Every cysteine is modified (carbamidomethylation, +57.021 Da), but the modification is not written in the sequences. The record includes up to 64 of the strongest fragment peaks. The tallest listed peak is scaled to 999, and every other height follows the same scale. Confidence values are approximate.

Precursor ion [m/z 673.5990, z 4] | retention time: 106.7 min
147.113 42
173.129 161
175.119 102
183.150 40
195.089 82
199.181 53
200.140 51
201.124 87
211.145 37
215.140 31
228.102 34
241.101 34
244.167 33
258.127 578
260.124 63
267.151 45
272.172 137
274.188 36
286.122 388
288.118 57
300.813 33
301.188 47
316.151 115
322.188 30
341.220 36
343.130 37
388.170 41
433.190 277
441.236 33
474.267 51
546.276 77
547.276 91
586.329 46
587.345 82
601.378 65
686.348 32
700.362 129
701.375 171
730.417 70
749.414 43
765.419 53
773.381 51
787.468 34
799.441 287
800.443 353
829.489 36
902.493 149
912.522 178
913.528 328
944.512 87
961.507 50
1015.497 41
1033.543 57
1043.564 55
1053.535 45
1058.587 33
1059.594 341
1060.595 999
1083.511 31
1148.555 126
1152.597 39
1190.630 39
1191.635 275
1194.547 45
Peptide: NLAHQHQSMFPTLEIDVEGQLKR (90%)
Modified residues: none
Elemental formula: C117H187N35O36S
Calculated mass: 2690.3599 Da
Mass error: +2.6 ppm
Share of listed intensity explained: 8%
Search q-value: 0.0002
From protein: Adenylosuccinate synthetase (Adss1, A0A8I6G9X7)
Neutral mass: 2690.367 Da
Residues whose order the peaks leave open: N1-F10, P11-I15, G19-K22
What each peak is: y1+ at 175.119, y5+ at 601.378, y5++ at 301.188, y6+ at 730.417, y7+ at 829.489, y8+ at 944.512, y13++ at 749.414, b10+ at 1194.547, b5-H2O+ at 546.276, a2+ at 200.140

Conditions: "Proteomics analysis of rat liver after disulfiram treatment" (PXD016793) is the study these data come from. Sample from Rattus norvegicus. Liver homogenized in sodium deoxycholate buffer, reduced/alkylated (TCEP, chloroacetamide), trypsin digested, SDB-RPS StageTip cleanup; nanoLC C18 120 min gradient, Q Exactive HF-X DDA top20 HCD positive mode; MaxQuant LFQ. Experimental condition: strain: Sprague-Dawley; material: liver; treatment: none (standard diet alone); dose: 0 mg/kg body weight; medium: standard diet; time: 12 weeks. Protease for the digest: trypsin. Acquired with HCD fragmentation.